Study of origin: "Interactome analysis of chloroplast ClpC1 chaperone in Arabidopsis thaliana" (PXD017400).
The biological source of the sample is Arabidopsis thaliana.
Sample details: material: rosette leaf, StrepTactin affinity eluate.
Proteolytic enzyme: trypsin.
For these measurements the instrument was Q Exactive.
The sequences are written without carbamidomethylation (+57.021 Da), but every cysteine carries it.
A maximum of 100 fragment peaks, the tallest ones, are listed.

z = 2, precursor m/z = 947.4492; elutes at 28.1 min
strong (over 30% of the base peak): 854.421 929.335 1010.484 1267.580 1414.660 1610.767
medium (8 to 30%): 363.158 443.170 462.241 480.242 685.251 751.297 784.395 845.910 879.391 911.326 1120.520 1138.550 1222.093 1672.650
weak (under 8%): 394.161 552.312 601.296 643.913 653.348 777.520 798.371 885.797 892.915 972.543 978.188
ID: EGPPVFEQPEMTYEKL, probability 99%
PTMs: none | Formula: C86H128N18O28S | Monoisotopic mass: 1892.8866 Da | Share of listed intensity explained: 71% | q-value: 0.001 | Cleavage: one end was not made by the enzyme | Order taken from the database: E1-G2, P4-V5, P9-E10, Y13-L16
What each peak is:
mz,ion
552.312,y4
653.348,y5
784.395,y6
1010.484,y8
1138.550,y9
1267.580,y10
1414.660,y11
1610.767,y13
854.421,y14²⁺
480.242,b5
1120.520,y9-H2O
845.910,y14-NH3²⁺
462.241,b5-H2O
394.161,internal-TYE
601.296,internal-PVFEQ
751.297,internal-PEMTYE